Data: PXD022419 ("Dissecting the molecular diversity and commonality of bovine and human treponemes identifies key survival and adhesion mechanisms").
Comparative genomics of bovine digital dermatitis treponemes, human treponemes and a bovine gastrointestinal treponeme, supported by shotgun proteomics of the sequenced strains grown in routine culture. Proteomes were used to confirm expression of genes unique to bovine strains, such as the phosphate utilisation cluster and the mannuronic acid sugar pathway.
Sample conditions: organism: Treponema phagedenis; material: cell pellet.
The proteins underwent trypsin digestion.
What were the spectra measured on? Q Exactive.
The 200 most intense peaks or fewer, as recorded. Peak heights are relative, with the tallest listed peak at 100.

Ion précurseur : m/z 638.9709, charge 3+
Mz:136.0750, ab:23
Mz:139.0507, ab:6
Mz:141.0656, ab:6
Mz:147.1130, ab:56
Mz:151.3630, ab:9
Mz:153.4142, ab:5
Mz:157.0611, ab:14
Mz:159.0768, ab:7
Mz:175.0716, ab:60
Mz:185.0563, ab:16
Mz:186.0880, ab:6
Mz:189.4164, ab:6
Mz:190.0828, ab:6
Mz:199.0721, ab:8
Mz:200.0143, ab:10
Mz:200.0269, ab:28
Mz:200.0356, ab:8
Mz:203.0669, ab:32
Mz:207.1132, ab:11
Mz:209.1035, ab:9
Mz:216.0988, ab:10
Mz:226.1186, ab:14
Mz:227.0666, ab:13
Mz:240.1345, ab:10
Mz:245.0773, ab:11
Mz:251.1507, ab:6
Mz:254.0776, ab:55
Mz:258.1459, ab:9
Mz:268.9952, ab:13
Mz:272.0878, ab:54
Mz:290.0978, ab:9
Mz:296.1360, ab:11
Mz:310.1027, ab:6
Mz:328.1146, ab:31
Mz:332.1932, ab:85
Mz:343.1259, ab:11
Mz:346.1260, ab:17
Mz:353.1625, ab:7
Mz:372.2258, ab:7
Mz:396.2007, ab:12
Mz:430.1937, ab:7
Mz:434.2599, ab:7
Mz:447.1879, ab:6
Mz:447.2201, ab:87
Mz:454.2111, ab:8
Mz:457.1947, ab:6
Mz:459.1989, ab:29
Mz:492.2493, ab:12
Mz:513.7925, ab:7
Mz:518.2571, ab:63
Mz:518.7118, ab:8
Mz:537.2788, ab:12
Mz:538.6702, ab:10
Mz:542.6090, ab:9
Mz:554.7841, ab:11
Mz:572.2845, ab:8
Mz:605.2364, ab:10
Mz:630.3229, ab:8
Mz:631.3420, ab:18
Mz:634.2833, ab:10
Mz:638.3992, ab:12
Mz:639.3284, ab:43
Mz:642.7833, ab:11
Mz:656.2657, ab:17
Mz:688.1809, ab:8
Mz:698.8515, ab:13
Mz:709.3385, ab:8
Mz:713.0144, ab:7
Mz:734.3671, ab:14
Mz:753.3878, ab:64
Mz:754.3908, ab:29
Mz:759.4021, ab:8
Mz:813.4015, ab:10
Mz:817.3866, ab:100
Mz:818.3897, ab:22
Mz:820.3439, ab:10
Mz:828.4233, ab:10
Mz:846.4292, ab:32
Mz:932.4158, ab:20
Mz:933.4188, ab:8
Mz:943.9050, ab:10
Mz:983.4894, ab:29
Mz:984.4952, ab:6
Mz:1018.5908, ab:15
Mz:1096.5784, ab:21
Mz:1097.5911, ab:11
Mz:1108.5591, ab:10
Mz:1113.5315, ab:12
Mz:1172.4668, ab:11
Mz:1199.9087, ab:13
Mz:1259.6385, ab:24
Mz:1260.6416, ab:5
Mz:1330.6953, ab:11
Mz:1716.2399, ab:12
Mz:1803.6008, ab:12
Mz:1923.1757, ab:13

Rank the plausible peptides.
{"DSSASAHYLHSQIADGQK": "99%"}

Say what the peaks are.
y4: 447.2201
y3: 332.1932
y5: 518.2571
a2: 175.0716
y1: 147.1130
b3-H2O: 272.0878
b2: 203.0669
y8: 846.4292
y9: 983.4894
int SAHY: 459.1989
y11: 1259.6385
immonium Y: 136.0750
y10: 1096.5784
b9: 932.4158
y6: 631.3420
b7: 656.2657
b2-H2O: 185.0563
y13²⁺: 734.3671
y12²⁺: 698.8515
y9²⁺: 492.2493
y10 13C: 1097.5911
int SAH: 296.1360
b4-H2O: 343.1259
b12²⁺: 642.7833
int SQ: 216.0988
y8-H2O: 828.4233
y15²⁺: 813.4015
b3: 290.0978
y15³⁺: 542.6090
int AH: 209.1035
y2-NH3: 258.1459
y11²⁺: 630.3229
b9 13C: 933.4188
y7: 759.4021
int SA: 159.0768
y4-NH3: 430.1937
int LH: 251.1507
y9 13C: 984.4952
int SA-H2O: 141.0656
int GQ: 186.0880
y11 13C: 1260.6416